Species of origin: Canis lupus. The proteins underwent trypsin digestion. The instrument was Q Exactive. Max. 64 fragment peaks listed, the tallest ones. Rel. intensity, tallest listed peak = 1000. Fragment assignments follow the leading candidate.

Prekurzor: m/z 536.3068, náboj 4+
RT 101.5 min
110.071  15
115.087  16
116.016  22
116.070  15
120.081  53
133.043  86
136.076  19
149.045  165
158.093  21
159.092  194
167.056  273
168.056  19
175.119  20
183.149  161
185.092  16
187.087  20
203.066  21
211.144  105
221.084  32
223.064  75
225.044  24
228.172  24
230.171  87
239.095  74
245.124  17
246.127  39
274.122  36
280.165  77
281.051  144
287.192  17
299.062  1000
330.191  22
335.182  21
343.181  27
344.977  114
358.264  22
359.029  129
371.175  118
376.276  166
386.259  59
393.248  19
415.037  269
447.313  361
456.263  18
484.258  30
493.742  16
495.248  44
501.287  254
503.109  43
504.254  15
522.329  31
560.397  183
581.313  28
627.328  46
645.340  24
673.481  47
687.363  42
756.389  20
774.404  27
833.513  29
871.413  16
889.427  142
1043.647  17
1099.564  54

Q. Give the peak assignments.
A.
y1+: 376.276
y2+: 447.313
y3+: 560.397
y4+: 673.481
y5+: 833.513
y7+: 1043.647
y7++: 522.329
b1+: 287.192
b2+: 386.259
b3+: 501.287
b4+: 687.363
b5+: 774.404
b6+: 889.427
b8+: 1099.564
b5-H2O+: 756.389
b6-H2O+: 871.413
a2+: 358.264
internal PLC(+57.02): 371.175
internal LPLC(+57.02): 484.258
internal PLPLC(+57.02): 581.313
immonium C(cam): 133.043
immonium W: 159.092
whole tag: 230.171

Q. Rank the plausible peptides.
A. (+229.16)-GVDWSDPLPLC(+57.02)IIAK(+229.16) - confident

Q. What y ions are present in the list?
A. y1, y2, y3, y4, y5 and y7.

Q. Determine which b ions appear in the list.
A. b1, b2, b3, b4, b5, b6 and b8.